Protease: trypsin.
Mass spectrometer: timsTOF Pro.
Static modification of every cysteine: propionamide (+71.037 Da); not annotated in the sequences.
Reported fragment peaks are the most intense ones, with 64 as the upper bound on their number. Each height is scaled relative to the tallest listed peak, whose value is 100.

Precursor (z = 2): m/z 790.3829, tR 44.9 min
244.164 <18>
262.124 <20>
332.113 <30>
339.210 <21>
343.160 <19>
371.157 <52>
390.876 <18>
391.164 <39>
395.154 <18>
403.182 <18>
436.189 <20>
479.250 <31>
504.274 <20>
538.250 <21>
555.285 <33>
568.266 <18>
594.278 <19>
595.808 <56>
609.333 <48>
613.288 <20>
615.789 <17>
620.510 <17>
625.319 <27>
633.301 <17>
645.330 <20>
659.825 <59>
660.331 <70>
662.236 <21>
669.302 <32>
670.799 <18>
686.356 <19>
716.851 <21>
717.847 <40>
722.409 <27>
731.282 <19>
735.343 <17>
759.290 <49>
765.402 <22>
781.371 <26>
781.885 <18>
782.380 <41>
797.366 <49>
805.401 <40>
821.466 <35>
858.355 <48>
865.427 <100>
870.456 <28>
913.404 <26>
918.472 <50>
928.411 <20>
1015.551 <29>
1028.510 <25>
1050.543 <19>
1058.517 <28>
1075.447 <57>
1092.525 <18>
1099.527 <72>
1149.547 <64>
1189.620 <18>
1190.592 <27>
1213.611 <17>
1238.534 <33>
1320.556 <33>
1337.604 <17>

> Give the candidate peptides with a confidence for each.
FNECGHVLYADIK, probability 99%

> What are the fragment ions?
660.331	y11 2+ isotope
659.825	y11 2+
759.290	b6
609.333	y5
858.355	b7
391.164	b3
821.466	y7
1320.556	b11
1015.551	y9
722.409	y6
781.371	parent-H2O 2+
716.851	y12 2+
262.124	b2
594.278	b10-H2O 2+
781.885	parent-NH3 2+
1189.620	y10

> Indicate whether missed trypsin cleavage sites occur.
No.

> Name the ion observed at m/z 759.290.
The annotation at m/z 759.290 is b6, which stands for the first 6 residues (FNECGH), charge 1+.